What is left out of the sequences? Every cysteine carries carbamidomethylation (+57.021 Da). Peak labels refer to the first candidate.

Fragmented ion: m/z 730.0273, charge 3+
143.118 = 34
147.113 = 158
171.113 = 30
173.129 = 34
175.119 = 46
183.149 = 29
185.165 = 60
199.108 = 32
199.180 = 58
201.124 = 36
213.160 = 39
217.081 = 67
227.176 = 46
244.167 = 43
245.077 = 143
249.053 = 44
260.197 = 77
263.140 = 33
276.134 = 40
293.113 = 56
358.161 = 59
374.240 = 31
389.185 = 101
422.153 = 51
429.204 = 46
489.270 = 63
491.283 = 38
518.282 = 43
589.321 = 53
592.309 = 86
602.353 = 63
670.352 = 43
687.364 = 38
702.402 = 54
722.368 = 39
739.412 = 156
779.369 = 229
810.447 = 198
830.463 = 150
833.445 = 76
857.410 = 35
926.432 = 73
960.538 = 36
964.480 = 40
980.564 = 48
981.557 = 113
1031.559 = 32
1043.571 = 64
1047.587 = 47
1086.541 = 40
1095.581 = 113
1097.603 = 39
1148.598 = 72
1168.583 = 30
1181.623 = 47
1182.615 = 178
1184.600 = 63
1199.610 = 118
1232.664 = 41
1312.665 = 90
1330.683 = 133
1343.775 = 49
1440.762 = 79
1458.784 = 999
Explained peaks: 147.113 [y1] | 518.282 [y4] | 589.321 [y5] | 702.402 [y6] | 830.463 [y8] | 1043.571 [y10] | 245.077 [b2] | 358.161 [b3] | 217.081 [a2]
Potential peptides: {"DELADEIANSSGK[Formyl]GALALEEK": 0.35}

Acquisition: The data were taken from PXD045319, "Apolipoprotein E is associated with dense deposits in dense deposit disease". The sample was prepared from Homo sapiens. Sample details: material: laser-microdissected glomeruli (FFPE kidney biopsy); clinical group: C3 glomerulonephritis. Cleaved with trypsin.